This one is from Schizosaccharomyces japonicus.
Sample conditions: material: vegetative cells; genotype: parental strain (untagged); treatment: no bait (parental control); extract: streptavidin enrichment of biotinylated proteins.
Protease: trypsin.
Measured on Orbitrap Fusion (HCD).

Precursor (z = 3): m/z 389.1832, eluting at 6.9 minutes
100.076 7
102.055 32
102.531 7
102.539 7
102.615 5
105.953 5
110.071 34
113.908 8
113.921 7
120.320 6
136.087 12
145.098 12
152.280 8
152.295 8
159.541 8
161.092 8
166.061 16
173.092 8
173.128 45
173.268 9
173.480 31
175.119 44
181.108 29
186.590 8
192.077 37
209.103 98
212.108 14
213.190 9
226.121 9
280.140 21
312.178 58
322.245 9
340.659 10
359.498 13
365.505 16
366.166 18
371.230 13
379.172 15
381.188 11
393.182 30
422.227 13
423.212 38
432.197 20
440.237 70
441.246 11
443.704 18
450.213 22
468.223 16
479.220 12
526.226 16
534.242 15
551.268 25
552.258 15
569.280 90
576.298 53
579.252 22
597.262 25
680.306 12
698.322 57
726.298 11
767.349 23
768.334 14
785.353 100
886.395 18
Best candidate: AHATSEEQHR (secure, 99%)
PTMs: none | Calculated monoisotopic mass: 1164.5272 Da | Error: +0.5 ppm | Cleavages seen: 9 of 9 | Source protein: Acetyl-CoA/biotin carboxylase (cut6, B6K3W9) | Species: Schizosaccharomyces japonicus | Precursor neutral mass: 1164.528 Da
Matched peaks:
102.055	immonium E
110.071	immonium H
145.098	int(AT-CO)
173.092	int(AT)
175.119	y1
181.108	a2
209.103	b2
212.108	y3-NH3(2+)
280.140	b3
312.178	y2
340.659	y5-H2O(2+)
365.505	y9(3+)
381.188	b4
393.182	y6(2+)
422.227	y3-H2O
423.212	y3-NH3
440.237	y3
443.704	y7(2+)
450.213	b5-H2O
468.223	b5
479.220	y8(2+)
551.268	y4-H2O
569.280	y4
579.252	b6-H2O
597.262	b6
680.306	y5-H2O
698.322	y5
726.298	b7
767.349	y6-H2O
785.353	y6
886.395	y7